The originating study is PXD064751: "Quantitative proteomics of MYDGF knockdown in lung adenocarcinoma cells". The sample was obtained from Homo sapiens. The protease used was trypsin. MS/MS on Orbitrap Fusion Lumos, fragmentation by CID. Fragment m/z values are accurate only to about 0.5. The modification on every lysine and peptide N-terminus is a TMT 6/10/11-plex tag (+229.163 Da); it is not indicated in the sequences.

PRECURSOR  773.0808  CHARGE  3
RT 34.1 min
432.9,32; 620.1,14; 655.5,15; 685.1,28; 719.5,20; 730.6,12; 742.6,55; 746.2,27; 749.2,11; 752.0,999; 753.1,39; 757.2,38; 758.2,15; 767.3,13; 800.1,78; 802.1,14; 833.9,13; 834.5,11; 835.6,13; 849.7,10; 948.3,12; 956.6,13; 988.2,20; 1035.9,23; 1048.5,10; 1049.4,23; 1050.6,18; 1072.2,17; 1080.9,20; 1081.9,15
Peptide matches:
1) IHLRDYVIEDDVNM(ox)AIR (high, 90%)
Mods: oxidation on M14
Elemental formula: C98[13C]4H166N27[15N]O31S
Error: +4.6 ppm
Matched intensity: 13%
Backbone bonds with an ion: 4 of 16
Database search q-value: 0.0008
Protein: DNA replication licensing factor MCM2 (MCM2, P49736)
Precursor neutral mass: 2316.221 Da
Residues the ladder does not order: I1-D5, Y6-E9, V12-R17
Peak annotations:
* 719.5 = y6
* 432.9 = b5²⁺
* 685.1 = b9²⁺
* 742.6 = b10²⁺
* 800.1 = b11²⁺